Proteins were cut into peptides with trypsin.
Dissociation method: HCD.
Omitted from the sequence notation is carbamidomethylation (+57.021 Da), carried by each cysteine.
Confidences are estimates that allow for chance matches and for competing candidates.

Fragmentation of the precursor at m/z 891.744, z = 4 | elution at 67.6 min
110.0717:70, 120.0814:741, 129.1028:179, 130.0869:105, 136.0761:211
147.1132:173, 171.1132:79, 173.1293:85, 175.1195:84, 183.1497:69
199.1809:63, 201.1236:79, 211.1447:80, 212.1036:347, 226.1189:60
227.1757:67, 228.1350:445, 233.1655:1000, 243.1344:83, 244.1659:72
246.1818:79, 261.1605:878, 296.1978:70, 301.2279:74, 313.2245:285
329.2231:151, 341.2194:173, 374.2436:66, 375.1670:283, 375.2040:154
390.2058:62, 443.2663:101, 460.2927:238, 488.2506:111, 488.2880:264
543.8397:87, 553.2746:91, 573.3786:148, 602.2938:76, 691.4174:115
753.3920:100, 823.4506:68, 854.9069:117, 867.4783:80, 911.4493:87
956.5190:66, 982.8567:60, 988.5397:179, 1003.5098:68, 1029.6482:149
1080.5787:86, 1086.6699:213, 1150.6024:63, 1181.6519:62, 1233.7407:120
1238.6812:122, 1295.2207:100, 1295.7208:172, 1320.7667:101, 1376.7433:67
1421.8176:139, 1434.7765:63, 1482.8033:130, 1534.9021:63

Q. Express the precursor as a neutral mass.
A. 3562.947 Da. Working: subtract the proton mass 1.00728 from the m/z, then multiply by 4.

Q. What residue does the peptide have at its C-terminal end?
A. Lysine, written K.

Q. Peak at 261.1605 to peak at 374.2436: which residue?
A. The gap equals 113.0831 and corresponds to leucine or isoleucine (L/I), which has a residue mass of 113.0841.

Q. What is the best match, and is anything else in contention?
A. {"LFIGGLPNYLNDDQVKELLTSFGPLKAFNLVK": 0.99}

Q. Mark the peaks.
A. 233.1655 -> a2 | 261.1605 -> b2 | 120.0814 -> imm. F | 228.1350 -> int LN | 212.1036 -> int PN | 313.2245 -> int LKA | 375.1670 -> int PNY | 488.2880 -> b5 | 460.2927 -> a5 | 1086.6699 -> y10 | 136.0761 -> imm. Y | 129.1028 -> y1-H2O | 988.5397 -> y26³⁺ | 147.1132 -> y1 | 341.2194 -> int IGGL | 1295.7208 -> y23²⁺ 13C | 375.2040 -> int FNL | 1029.6482 -> y9 | 1421.8176 -> y13 | 1238.6812 -> y22²⁺ | 1233.7407 -> y11 | 691.4174 -> y6 | 488.2506 -> int LPNY | 130.0869 -> y1-NH3 | 1320.7667 -> y12 | 1295.2207 -> y23²⁺ | 543.8397 -> y10²⁺ | 243.1344 -> int EL | 211.1447 -> int LP | 246.1818 -> y2 | 171.1132 -> int IG | 602.2938 -> int PNYLN | 183.1497 -> int LP-CO | 227.1757 -> int LL | 1376.7433 -> y24²⁺ | 374.2436 -> b3 | 1534.9021 -> y14 | 199.1809 -> int LL-CO | 1181.6519 -> y21²⁺

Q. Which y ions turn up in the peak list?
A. y1, y2, y6, y9, y10, y11, y12, y13, y14, y21, y22, y23, y24 and y26.

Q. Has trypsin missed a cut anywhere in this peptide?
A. 2 skipped, after K16 and K26.

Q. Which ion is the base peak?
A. m/z 233.1655 is due to a2, that is, the first 2 residues (LF), charge 1+, minus CO.

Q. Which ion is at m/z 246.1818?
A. You are looking at y2 at m/z 246.1818, which corresponds to the last 2 residues (VK), charge 1+.